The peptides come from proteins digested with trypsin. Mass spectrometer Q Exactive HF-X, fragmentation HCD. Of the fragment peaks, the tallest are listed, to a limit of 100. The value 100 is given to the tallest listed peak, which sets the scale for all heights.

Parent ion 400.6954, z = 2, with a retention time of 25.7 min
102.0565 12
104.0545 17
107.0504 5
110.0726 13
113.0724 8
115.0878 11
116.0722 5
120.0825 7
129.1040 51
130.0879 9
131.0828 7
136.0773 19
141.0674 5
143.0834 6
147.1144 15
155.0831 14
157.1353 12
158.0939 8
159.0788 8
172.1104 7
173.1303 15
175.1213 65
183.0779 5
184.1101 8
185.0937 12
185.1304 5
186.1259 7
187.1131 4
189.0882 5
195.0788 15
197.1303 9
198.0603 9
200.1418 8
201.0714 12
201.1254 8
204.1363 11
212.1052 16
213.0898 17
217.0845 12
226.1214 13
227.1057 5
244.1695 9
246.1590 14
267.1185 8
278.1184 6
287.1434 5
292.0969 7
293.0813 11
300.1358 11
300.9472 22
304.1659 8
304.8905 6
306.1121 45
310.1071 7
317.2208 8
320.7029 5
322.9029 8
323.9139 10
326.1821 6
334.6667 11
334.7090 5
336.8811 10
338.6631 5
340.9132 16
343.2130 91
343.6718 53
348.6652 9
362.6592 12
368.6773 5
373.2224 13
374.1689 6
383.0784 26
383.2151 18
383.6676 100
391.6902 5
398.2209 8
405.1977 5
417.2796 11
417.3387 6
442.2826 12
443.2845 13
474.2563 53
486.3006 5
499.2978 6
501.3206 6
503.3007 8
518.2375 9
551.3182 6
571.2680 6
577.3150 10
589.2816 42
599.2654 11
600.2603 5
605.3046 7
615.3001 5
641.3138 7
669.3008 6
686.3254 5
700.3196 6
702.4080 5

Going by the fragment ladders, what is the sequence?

The precursor ion (m/z 400.6954, charge 2+) has a neutral mass of 799.376 Da.

We read the y series from the C-terminus, starting from water plus a proton (19.018):
y1 175.1213: +156.1035 = R
y2 246.1590: +71.0377 = A
y3 343.2130: +97.0540 = P
y4 474.2563: +131.0433 = M
y5 589.2816: +115.0253 = D
From: last y ion; to: whole peptide (MH+); difference: 211.10 = a gap that fits N + P (order open)

Sequence with mass gaps: (211.10 Da)DMPAR.

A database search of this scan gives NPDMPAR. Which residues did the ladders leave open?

211.10 Da is NP, whose residues add up to 211.096.
The peptide's calculated mass is 799.365 Da.

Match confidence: confident
Identified fragments:
y1 175.1213
y2 246.1590
y3 343.2130
y4 474.2563
y5 589.2816
y6²⁺ 343.6718
b2 212.1052
y1-NH3 158.0939
y3-NH3 326.1821
y5-H2O 571.2680
y6-H2O²⁺ 334.6667
b2-NH3 195.0788
b3-NH3 310.1071
a2 184.1101
parent-H2O²⁺ 391.6902
imm. M 104.0545